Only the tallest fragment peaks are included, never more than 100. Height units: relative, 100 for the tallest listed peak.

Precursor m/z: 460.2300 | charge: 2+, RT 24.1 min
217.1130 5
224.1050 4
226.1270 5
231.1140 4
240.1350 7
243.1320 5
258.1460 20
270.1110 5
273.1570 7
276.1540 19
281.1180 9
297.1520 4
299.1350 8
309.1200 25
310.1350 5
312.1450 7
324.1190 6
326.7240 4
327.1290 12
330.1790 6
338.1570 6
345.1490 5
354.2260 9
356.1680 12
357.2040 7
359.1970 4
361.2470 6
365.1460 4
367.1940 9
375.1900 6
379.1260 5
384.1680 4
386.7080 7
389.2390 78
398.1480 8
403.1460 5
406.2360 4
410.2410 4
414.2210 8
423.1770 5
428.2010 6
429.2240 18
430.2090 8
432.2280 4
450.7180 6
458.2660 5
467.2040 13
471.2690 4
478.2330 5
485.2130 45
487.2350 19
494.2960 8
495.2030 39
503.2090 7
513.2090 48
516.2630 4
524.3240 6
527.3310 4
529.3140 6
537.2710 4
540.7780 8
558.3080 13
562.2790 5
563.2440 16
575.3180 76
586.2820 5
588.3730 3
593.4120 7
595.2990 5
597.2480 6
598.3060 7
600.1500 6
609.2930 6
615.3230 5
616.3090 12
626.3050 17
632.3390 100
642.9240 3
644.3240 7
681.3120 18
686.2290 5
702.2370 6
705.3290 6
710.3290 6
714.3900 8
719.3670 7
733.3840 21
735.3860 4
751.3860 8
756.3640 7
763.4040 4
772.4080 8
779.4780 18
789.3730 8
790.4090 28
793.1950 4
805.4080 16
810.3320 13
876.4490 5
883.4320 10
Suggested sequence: EGTGWLEK
Probability correct: 99%
Molecular formula: C41H62N10O14
Calculated mass: 918.4447 Da
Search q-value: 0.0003
Residues the ladder does not order: E7-K8
Fragment assignments: [(632.3390, "y5"), (389.2390, "y3"), (575.3180, "y4"), (513.2090, "b5-H2O"), (790.4090, "y7"), (733.3840, "y6"), (258.1460, "y2-H2O"), (276.1540, "y2"), (327.1290, "b4-H2O"), (367.1940, "y6++"), (270.1110, "b3-H2O")]

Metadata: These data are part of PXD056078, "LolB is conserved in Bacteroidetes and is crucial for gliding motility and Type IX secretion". Biological source: Flavobacterium johnsoniae. Peptides were produced with trypsin as the protease. Data were collected on timsTOF Pro.